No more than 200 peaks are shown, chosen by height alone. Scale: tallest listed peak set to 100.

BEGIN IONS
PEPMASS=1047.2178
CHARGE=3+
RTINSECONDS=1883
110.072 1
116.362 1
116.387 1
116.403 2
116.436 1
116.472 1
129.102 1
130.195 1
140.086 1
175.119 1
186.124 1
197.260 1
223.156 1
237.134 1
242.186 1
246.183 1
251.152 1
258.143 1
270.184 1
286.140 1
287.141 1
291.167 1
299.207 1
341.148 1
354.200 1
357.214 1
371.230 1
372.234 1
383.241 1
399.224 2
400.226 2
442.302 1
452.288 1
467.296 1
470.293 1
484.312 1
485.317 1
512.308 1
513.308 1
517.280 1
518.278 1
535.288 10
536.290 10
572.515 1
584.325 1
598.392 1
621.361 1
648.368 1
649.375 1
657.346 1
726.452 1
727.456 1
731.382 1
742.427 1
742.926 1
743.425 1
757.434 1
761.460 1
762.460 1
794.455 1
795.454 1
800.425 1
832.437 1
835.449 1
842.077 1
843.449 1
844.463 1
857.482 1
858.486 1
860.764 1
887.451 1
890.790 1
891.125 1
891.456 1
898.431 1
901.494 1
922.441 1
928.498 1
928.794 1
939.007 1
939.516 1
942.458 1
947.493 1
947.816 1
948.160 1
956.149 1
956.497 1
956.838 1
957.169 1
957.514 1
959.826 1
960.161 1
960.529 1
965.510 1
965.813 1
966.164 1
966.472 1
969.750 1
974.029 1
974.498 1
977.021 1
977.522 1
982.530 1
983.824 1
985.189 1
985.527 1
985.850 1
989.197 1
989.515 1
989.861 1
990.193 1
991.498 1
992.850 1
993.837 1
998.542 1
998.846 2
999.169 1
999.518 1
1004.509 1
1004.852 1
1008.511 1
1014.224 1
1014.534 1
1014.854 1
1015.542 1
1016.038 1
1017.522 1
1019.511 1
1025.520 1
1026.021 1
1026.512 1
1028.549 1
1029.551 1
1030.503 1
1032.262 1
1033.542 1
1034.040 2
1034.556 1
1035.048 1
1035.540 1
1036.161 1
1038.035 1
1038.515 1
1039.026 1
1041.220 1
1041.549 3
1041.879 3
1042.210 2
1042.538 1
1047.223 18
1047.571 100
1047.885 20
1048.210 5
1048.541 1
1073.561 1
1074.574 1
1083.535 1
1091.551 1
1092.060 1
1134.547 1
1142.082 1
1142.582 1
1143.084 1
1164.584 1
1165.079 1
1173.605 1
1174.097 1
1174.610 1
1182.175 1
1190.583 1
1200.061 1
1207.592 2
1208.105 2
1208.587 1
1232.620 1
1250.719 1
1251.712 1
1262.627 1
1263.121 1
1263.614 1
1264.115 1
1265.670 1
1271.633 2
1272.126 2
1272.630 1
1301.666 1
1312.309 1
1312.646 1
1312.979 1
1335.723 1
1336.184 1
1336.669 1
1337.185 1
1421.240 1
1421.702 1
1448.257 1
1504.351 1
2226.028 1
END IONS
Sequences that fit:
#1 VSLGLKQMTDNPWADIERKYPINSHVK [confident]
Modified residues: none; Formula: C140H223N39O41S; Theoretical neutral mass: 3138.6284 Da; Precursor error: +1.0 ppm; Explained intensity: 22%; Cleavages seen: 19 of 26; Protein match: 30S ribosomal protein S1 (Amuc_0247, B2UME1); Taxon: Akkermansia muciniphila; Measured neutral mass: 3138.632 Da; Order taken from the database: V1-S2, A14-D15, I16-E17, R18-K19, P21-I22, N23-S24, V26-K27
Assignments: 246.183 (y2), 383.241 (y3), 584.325 (y5), 794.455 (y7), 621.361 (y10^2), 742.427 (y12^2), 835.449 (y14^2), 928.498 (y15^2), 977.021 (y16^2), 1034.040 (y17^2), 1091.551 (y18^2), 1142.082 (y19^2), 1207.592 (y20^2), 1271.633 (y21^2), 947.493 (y24^3), 985.189 (y25^3), 357.214 (b4), 470.293 (b5), 598.392 (b6), 726.452 (b7), 857.482 (b8), 1073.561 (b10), 1092.060 (b19^2), 1173.605 (b20^2), 129.102 (y1-18), 1025.520 (y17-17^2), 1262.627 (y21-18^2), 1263.121 (y21-17^2), 452.288 (b5-18), 1019.511 (b18-17^2), 1083.535 (b19-17^2), 1164.584 (b20-18^2), 442.302 (a5), 1041.220 (precursor-18^3), 1041.549 (precursor-17^3), 1047.223 (precursor^3), 258.143 (int. SLG), 299.207 (int. GLK), 371.230 (int. SLGL), 110.072 (H immonium), 372.234 (int. SLGL 13C), 727.456 (b7 13C), 742.926 (y12^2 13C), 743.425 (y12^2 13C2), 795.454 (y7 13C), 858.486 (b8 13C), 977.522 (y16^2 13C), 985.527 (y25^3 13C), 1026.021 (y17-17^2 13C), 1041.879 (precursor-17^3 13C), 1042.210 (precursor-17^3 13C2), 1042.538 (precursor-17^3 13C3), 1142.582 (y19^2 13C), 1143.084 (y19^2 13C2), 1165.079 (b20-18^2 13C), 1174.097 (b20^2 13C), 1263.614 (y21-17^2 13C), 1264.115 (y21-17^2 13C2), 1272.126 (y21^2 13C), 1272.630 (y21^2 13C2)

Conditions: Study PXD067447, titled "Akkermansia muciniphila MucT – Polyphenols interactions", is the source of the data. Sample origin: Akkermansia muciniphila ATCC BAA-835. Proteolysis was carried out with trypsin. Note that the data were acquired on Orbitrap Exploris 480 with HCD fragmentation.